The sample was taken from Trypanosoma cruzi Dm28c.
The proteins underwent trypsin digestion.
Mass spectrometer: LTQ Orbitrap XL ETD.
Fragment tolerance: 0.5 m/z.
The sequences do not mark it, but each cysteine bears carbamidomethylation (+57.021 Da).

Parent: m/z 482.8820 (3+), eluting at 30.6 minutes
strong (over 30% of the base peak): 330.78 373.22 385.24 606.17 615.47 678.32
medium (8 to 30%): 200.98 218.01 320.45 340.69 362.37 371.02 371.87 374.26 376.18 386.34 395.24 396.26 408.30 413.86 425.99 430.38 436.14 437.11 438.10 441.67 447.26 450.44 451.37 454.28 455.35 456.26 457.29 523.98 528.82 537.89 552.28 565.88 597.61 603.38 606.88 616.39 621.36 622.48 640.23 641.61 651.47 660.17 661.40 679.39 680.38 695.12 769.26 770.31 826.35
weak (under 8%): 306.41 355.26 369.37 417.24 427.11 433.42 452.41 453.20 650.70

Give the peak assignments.
ion	m/z
y3	373.22
y5	621.36
y6	678.32
y10^2	565.88
y11^2	615.47
b2	218.01
b4	454.28
b6	640.23
b7	769.26
b7^2	385.24
b8	826.35
b8^2	413.86
b10^2	537.89
b12^2	650.70
y3-H2O	355.26
y6-H2O^2	330.78
b4-H2O	436.14
y3 iso1	374.26
y5 iso1	622.48
y6 iso1	679.39
b7 iso1	770.31

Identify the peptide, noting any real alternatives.
GCVHDAEGFTPEK, secure, 99%

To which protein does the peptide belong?
glutamate dehydrogenase (NADP(+)) (TCDM_10134, V5AND5), residues 98 to 110.

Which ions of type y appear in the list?
y3, y5, y6, y10 and y11.

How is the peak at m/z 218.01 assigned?
The ion b2 gives the peak at m/z 218.01; it corresponds to the first 2 residues (GC), charge 1+.